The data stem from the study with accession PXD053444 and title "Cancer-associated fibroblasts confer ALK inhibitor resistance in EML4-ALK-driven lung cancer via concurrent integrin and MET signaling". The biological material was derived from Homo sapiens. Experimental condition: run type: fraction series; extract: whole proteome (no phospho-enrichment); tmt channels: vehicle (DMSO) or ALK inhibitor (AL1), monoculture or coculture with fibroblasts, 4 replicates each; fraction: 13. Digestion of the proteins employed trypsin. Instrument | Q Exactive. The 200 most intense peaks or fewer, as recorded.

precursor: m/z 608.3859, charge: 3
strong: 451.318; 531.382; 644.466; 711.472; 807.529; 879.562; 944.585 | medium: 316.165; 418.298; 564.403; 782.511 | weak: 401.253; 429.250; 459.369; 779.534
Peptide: (+304.21)-ILIYHPAFIK(+304.21) [99%]
Modifications: a TMTpro tag on the N-terminus and a TMTpro tag on K10; Elemental formula: C78[13C]14H145N15[15N]4O18; Bond coverage: 9 of 9; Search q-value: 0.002; Taxon: Homo sapiens; Neutral mass: 1822.136 Da; Stretches of unproven order: none
Ions assigned: {"316.165": "internal PAF", "418.298": "b1", "429.250": "internal PAFI", "451.318": "y1", "531.382": "b2", "564.403": "y2", "644.466": "b3", "711.472": "y3", "779.534": "a4", "782.511": "y4", "807.529": "b4", "879.562": "y5", "944.585": "b5"}